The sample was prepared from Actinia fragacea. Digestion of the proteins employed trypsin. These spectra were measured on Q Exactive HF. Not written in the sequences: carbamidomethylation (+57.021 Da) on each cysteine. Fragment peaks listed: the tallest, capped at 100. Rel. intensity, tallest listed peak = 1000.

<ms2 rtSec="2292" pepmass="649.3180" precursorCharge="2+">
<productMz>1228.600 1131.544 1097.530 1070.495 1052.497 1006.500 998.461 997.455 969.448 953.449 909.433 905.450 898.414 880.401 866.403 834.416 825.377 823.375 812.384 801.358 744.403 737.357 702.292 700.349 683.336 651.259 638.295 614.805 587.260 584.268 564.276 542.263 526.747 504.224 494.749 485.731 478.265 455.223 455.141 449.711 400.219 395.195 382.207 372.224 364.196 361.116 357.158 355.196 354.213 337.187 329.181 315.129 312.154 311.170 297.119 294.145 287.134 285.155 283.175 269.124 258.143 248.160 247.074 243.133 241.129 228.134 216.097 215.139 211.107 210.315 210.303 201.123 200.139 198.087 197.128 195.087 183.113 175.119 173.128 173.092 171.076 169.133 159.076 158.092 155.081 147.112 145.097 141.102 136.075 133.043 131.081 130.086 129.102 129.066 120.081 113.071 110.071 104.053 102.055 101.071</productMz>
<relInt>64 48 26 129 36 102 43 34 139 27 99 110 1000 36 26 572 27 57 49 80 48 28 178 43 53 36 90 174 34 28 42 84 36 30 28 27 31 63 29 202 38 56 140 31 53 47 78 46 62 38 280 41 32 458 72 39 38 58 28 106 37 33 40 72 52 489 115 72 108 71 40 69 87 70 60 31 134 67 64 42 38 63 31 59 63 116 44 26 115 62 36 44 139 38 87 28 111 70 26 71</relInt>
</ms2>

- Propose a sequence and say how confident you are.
  LNTAPVCFM(ox)TK (confidence 99%)

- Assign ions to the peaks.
  104.053 → M immonium
120.081 → F immonium
129.102 → y(1)-H2O
130.086 → y(1)-NH3
133.043 → C(cam) immonium
145.097 → TA-CO internal
147.112 → y(1)
155.081 → TA-H2O internal
169.133 → PV-CO internal
173.092 → TA internal
197.128 → PV internal
198.087 → NT-H2O internal
200.139 → a(2)
211.107 → b(2)-NH3
216.097 → NT internal
228.134 → b(2)
248.160 → y(2)
269.124 → NTA-H2O internal
287.134 → NTA internal
311.170 → b(3)-H2O
312.154 → b(3)-NH3
329.181 → b(3)
357.158 → PVC internal
372.224 → a(4)
382.207 → b(4)-H2O
395.195 → y(3)
400.219 → b(4)
449.711 → y(7) 2+
455.141 → CFM(ox) internal
478.265 → y(4)-CH4SO
504.224 → PVCF internal
526.747 → y(9)-H2O 2+
542.263 → y(4)
638.295 → y(5)-CH4SO
651.259 → PVCFM(ox) internal
702.292 → y(5)
801.358 → y(6)
834.416 → y(7)-CH4SO
880.401 → y(7)-H2O
898.414 → y(7)
905.450 → y(8)-CH4SO
969.448 → y(8)
1006.500 → y(9)-CH4SO
1052.497 → y(9)-H2O
1070.495 → y(9)

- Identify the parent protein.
  Uncharacterized protein LOC116294986 (LOC116294986, A0A6P8HTI4, Actinia tenebrosa), residues 33 to 43.

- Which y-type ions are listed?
  y1, y2, y3, y4, y5, y6, y7, y8 and y9.

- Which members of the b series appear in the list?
  b2, b3 and b4.